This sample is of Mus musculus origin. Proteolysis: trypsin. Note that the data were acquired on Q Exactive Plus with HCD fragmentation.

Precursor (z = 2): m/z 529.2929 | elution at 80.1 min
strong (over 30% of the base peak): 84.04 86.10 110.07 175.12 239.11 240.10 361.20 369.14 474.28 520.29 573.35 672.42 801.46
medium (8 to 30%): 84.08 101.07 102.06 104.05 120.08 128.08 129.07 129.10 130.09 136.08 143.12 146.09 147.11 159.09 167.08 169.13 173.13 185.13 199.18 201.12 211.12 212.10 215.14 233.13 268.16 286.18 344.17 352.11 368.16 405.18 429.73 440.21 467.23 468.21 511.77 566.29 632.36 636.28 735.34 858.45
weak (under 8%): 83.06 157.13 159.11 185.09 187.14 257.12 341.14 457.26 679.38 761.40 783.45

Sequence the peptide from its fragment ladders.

The precursor at m/z 529.2929, charge 2+, has a neutral mass of 1056.571 Da.

y series, read from the C-terminus, beginning at water plus a proton (19.018):
y1 175.12: +156.10 = R
y2 361.20: +186.08 = W
y3 474.28: +113.08 = L/I
y4 573.35: +99.07 = V
y5 672.42: +99.07 = V
y6 801.46: +129.04 = E
End of the y ladder to MH+: 256.12 = perhaps Q + Q

Result: <256.12>EVVLWR, incomplete where a mass is shown. Leu and Ile weigh the same, so both are written L.

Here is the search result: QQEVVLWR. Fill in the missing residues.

QQ accounts for the 256.12 gap (calc. 256.117).
The whole peptide comes to 1056.572 Da, against 1056.571 measured.

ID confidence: very high
Peak identities:
  84.04 E-H2O immonium
  86.10 L/I immonium
  101.07 a1
  102.06 E immonium
  159.09 W immonium
  175.12 y1
  239.11 b2-H2O
  240.10 b2-NH3
  257.12 b2
  344.17 y2-NH3
  361.20 y2
  368.16 b3-H2O
  369.14 b3-NH3
  457.26 y3-NH3
  467.23 b4-H2O
  468.21 b4-NH3
  474.28 y3
  520.29 precursor-H2O++
  566.29 b5-H2O
  573.35 y4
  672.42 y5
  679.38 b6-H2O
  783.45 y6-H2O
  801.46 y6